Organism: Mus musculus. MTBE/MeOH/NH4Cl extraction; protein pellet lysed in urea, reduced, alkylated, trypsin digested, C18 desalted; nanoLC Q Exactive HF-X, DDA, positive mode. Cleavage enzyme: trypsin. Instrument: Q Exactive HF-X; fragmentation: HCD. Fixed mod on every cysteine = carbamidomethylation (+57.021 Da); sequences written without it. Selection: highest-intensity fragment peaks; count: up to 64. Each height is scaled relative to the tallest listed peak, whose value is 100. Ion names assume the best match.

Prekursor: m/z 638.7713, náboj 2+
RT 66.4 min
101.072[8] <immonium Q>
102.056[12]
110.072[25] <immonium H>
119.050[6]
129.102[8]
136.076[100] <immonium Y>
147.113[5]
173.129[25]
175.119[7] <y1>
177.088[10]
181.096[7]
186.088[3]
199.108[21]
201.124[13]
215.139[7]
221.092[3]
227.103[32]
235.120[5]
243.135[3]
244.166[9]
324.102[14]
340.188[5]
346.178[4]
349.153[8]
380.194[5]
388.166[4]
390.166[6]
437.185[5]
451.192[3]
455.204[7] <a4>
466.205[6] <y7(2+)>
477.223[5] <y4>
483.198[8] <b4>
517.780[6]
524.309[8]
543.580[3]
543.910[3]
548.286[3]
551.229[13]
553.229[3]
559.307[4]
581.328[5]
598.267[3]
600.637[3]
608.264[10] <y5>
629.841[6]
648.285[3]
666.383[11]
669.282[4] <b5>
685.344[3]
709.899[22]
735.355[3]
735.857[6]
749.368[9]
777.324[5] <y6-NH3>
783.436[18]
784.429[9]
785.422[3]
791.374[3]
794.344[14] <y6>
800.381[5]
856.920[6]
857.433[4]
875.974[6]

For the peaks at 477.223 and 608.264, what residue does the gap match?
That is a gap of 131.041, so it matches methionine (M) (residue mass 131.040).

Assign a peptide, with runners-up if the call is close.
[Gln->pyro-Glu]-QYAHWMAACR
Assignment confidence: confident
Alternative assignments: none

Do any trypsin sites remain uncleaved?
It has none.

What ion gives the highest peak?
mz=136.076; ion=immonium Y; description=the immonium ion of tyrosine

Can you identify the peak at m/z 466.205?
Peak at m/z 466.205, assigned y7(2+): the last 7 residues (HWMAACR), charge 2+.